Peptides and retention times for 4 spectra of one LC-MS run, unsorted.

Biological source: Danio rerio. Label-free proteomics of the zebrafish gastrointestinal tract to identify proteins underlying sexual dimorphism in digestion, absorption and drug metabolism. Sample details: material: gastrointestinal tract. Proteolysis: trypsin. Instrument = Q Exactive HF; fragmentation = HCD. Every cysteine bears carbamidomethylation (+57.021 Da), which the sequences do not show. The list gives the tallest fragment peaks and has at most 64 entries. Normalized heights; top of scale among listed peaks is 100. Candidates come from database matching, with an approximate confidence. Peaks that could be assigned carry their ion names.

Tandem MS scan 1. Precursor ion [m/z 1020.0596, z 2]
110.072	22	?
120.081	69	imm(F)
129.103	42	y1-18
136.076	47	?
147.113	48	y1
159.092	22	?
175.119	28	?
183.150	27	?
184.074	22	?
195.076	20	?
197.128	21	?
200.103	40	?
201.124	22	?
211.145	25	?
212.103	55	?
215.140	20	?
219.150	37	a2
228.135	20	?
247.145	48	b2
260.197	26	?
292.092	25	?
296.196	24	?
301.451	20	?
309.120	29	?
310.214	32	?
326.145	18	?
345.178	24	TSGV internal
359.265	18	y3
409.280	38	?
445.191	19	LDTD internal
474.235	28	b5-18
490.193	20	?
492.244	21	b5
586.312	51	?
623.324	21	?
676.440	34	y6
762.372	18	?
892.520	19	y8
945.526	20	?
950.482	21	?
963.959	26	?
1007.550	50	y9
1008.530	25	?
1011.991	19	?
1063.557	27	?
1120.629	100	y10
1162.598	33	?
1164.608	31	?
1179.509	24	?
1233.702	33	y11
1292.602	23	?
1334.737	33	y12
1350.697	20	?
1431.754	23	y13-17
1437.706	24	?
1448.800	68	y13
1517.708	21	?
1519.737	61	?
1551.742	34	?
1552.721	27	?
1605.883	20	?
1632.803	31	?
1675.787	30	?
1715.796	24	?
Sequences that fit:
* VFTSGVNTILDTDFGLIVK | high
RT (min): 74.3

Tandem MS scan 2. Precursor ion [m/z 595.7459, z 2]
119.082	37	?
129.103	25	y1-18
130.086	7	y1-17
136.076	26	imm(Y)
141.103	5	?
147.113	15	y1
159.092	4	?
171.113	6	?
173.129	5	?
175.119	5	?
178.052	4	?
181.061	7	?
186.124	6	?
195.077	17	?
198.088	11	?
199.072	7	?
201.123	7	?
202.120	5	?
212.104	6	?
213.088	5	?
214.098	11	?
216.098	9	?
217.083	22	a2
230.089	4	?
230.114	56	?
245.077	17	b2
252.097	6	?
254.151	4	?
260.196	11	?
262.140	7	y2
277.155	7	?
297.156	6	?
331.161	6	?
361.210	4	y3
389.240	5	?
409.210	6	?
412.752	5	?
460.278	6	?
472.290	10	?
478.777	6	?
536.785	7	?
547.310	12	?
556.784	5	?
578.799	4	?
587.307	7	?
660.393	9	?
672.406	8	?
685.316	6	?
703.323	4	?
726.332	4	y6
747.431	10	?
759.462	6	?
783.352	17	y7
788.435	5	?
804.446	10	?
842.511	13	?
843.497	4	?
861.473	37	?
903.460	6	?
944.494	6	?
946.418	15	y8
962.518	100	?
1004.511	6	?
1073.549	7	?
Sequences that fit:
* DEYGSDYVDK | high
Another precursor seems to contribute: TQTGGSLSAELK/2 at m/z 596.31, with b2 230.114, y2 260.196, b3 331.161, y3 389.240, y4 460.278, y5 547.310, y6 660.393, y7 747.431, y8 804.446, y9 861.473, y10 962.518
RT (min): 19.9

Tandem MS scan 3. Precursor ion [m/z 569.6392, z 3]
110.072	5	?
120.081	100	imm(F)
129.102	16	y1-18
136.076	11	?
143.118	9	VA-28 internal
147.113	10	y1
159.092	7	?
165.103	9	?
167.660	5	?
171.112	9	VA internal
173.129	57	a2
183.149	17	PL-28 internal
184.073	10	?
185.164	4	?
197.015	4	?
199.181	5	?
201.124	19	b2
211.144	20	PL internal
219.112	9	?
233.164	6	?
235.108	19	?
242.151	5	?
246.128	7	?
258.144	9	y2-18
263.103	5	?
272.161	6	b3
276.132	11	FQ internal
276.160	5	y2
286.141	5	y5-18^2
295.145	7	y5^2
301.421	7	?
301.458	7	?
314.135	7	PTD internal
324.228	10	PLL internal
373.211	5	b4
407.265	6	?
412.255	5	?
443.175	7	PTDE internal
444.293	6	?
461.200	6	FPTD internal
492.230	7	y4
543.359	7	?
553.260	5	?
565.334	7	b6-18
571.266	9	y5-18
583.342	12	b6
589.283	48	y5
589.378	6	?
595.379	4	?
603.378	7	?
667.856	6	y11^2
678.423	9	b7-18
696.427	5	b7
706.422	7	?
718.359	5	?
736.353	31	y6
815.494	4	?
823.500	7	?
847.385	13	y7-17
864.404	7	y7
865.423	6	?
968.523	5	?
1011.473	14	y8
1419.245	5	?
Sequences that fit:
* TVATPLLFQFPTDEK | high
RT (min): 72.1

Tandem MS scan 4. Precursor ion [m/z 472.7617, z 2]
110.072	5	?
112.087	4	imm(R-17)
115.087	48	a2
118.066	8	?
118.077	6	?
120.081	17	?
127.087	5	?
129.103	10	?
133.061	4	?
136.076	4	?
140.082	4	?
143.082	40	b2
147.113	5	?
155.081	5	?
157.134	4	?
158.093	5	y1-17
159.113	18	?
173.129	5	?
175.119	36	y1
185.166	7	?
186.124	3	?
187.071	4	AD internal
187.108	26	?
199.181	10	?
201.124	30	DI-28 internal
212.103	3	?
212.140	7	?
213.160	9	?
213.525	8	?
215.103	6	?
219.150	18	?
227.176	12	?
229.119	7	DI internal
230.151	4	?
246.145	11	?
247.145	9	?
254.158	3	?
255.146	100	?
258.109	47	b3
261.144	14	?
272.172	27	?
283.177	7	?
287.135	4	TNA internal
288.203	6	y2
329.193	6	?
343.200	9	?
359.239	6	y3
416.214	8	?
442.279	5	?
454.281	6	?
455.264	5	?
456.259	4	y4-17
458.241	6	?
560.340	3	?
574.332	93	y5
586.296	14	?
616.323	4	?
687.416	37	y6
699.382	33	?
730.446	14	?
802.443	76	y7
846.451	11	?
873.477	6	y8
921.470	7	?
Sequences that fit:
* AADITNALR | high
RT (min): 22.4